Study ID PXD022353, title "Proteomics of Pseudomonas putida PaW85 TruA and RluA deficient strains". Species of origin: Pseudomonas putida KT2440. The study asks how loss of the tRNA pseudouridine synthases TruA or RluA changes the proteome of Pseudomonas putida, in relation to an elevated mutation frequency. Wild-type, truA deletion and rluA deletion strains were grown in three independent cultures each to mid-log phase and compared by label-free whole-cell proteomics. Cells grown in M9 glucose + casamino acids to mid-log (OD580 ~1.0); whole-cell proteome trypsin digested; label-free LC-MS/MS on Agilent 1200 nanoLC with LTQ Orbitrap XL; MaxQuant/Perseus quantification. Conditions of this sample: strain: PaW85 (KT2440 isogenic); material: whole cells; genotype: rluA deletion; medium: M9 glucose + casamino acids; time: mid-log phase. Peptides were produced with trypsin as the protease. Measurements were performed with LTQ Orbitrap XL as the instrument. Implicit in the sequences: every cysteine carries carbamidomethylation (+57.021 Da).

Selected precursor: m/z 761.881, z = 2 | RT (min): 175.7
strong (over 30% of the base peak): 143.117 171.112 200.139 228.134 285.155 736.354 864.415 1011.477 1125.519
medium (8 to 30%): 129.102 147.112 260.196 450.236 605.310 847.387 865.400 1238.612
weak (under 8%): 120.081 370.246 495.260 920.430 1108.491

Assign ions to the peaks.
147.112  y1+ +K
260.196  y2+ +L
605.310  y5+ +SEE
736.354  y6+ +M
864.415  y7+ +Q
1011.477  y8+ +F
1125.519  y9+ +N
1238.612  y10+ +L
171.112  b2+ +GL
285.155  b3+ +N
129.102  y1-H2O+
847.387  y7-NH3+
1108.491  y9-NH3+
495.260  b5-NH3+
143.117  a2+
200.139  internal LN-CO
228.134  internal LN
120.081  immonium F

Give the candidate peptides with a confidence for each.
GLNLNFQMSEELK
Confidence in the match: 0.99
Runners-up: none close

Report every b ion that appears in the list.
b2 and b3.

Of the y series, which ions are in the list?
y1, y2, y5, y6, y7, y8, y9 and y10.